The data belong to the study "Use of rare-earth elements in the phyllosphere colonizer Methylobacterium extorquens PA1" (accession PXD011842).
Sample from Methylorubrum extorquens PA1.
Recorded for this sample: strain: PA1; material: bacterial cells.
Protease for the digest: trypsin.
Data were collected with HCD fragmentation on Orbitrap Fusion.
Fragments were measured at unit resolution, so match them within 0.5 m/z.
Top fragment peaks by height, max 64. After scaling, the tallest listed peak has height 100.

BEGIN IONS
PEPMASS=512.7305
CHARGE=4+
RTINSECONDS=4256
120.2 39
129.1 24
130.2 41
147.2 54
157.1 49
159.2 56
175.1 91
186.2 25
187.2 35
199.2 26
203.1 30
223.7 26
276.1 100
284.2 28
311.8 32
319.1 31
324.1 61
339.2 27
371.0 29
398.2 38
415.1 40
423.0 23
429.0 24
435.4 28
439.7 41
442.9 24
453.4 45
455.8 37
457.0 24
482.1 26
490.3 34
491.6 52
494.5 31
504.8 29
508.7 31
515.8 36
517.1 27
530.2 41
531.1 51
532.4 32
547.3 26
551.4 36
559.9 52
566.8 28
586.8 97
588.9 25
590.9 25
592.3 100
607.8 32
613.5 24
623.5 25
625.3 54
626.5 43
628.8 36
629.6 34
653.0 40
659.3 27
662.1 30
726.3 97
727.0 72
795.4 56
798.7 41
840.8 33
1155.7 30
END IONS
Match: [Carbamyl]-MVWHFWHADEDYGRR
ID confidence: leaning
Neutral mass: 2046.893 Da
Peaks accounted for:
- 551.4: y4
- 795.4: y6
- 455.8: y7(2+)
- 491.6: y8(2+)
- 559.9: y9(2+)
- 653.0: y10(2+)
- 157.1: y1-18
- 147.2: a1
- 175.1: y1 or b1
- 726.3: y11(2+) or b5-18
- 120.2: imm. F
- 159.2: imm. W